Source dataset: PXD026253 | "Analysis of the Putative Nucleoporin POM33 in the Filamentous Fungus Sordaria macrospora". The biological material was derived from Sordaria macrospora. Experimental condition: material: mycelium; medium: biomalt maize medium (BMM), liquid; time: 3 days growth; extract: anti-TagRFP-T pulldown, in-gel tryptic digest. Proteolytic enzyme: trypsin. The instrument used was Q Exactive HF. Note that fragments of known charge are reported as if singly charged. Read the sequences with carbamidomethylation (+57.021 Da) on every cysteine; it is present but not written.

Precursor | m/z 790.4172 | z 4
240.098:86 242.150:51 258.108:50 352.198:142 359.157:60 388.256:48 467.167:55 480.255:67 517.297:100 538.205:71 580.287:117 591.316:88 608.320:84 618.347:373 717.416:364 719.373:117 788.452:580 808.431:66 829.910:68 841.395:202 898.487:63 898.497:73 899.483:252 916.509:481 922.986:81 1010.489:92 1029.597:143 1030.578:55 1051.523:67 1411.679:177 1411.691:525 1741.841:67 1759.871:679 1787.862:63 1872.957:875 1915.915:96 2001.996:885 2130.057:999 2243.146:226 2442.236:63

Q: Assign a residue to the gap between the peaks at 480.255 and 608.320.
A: Measured gap 128.065 versus residue mass 128.059: a match to glutamine (Q).

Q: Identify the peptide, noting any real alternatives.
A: TLHQQSLSDTSGRPPPGLEQLQAVTEQLK
Estimated confidence: very strong, 99%

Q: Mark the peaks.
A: 240.10 is internal-EQ-H2O, 242.15 is internal-QL, 258.11 is internal-EQ, 352.20 is b3, 359.16 is internal-TEQ, 388.26 is y3, 480.26 is b4, 517.30 is y4, 591.32 is internal-PPPGLE, 608.32 is b5, 618.35 is y5, 717.42 is y6, 788.45 is y7, 808.43 is b7, 898.50 is y8-H2O, 899.48 is y8-NH3, 916.51 is y8, 1010.49 is b9, 1029.60 is y9, 1411.69 is b13, 1759.87 is b17, 1872.96 is b18, 2002.00 is b19, 2130.06 is b20, 2243.15 is b21, 2442.24 is b23

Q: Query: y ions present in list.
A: y3, y4, y5, y6, y7, y8 and y9.

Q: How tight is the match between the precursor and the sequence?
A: By calculation the m/z is 790.4165, which means an error of +0.9 ppm.